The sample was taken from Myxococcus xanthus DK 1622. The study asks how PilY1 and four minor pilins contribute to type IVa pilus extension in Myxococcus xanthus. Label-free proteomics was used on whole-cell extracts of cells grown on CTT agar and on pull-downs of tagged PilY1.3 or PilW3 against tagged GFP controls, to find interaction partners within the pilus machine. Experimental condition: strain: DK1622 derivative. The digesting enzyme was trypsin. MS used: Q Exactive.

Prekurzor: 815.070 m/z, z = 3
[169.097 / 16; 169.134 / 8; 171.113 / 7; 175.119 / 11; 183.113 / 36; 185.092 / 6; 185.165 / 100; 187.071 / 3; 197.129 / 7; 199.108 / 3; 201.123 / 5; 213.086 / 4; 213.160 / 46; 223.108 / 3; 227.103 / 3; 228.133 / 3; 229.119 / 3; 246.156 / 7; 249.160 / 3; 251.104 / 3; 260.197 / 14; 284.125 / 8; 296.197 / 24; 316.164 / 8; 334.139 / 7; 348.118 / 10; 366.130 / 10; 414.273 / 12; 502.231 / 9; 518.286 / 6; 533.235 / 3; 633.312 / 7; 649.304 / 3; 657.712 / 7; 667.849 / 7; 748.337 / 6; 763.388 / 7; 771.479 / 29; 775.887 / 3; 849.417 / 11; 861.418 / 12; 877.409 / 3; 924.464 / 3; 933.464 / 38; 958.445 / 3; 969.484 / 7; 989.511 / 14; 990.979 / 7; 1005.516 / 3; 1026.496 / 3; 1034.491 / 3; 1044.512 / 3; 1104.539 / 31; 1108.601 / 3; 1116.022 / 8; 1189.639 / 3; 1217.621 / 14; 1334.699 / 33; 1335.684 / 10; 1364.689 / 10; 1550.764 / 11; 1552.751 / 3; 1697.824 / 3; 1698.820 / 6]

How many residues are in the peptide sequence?
21 residues in total.

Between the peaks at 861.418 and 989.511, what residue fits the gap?
The gap is 128.093, which matches lysine (K), residue mass 128.095.

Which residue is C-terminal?
Lysine, symbol K.

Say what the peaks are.
ion	m/z
y2 +IK	260.197
y4 +EE	518.286
y5 +D	633.312
y6 +D	748.337
y7 +L	861.418
y8 +K	989.511
y9 +D	1104.539
y10 +L	1217.621
y11 +F	1364.689
y13 +GE	1550.764
y13^2+	775.887
y14 +F	1697.824
y14^2+	849.417
y16^2+ +PA	933.464
y17^2+ +D	990.979
y18^2+ +S	1034.491
y19^2+ +Y	1116.022
b2 +VI	213.160
y16-18^2+	924.464
a2	185.165
int PA	169.097
int DP-28	185.092
int GE	187.071
int LD-28	201.123
int DP	213.086
int YS-28	223.108
int LD	229.119
int YS	251.104
int DPA	284.125
int PAF	316.164
int FGE	334.139
int YSD-18	348.118
int YSD	366.130
int PAFGE	502.231
y14 isotope	1698.820

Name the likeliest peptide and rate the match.
VIYSDPAFGEFLDKLDDEEIK (confidence 0.99)

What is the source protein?
DNA-directed RNA polymerase subunit beta (rpoB, Q1D7U3), residues 1188 to 1208.

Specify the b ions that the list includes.
b2.

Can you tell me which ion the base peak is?
The signal at m/z 185.165 corresponds to a2, namely the first 2 residues (VI), charge 1+, minus CO.

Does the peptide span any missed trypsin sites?
Yes; the enzyme missed 1, after K14.